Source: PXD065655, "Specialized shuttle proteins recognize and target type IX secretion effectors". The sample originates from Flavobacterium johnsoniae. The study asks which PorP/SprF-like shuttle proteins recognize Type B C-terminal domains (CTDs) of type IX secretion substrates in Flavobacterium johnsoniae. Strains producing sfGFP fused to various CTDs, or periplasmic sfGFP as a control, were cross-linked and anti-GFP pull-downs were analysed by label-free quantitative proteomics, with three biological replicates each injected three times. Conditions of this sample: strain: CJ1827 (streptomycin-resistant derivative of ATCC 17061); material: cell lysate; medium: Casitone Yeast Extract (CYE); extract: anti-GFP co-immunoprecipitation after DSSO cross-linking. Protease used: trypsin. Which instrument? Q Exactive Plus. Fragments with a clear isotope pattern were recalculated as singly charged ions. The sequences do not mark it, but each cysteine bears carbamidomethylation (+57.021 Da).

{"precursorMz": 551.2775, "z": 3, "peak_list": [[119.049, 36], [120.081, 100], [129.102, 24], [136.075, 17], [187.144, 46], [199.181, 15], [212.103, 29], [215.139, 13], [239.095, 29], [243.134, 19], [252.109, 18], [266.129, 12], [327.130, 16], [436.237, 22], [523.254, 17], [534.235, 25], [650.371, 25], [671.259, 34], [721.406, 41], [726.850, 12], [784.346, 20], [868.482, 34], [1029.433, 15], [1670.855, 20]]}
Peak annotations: 120.081 Imm-F; 129.102 y1-H2O; 187.144 int(TI-CO); 212.103 int(PN); 215.139 int(TI); 327.130 int(DPN); 436.237 y4; 650.371 y6; 671.259 b7; 721.406 y7; 784.346 b8; 868.482 y8
First choice: ATDPNDGIFATISTTK
Est. probability: 0.90
Backbone bonds with an ion: 5 of 15
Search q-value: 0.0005
Precursor neutral mass: 1650.811 Da
Peptide ends: one end was not made by the enzyme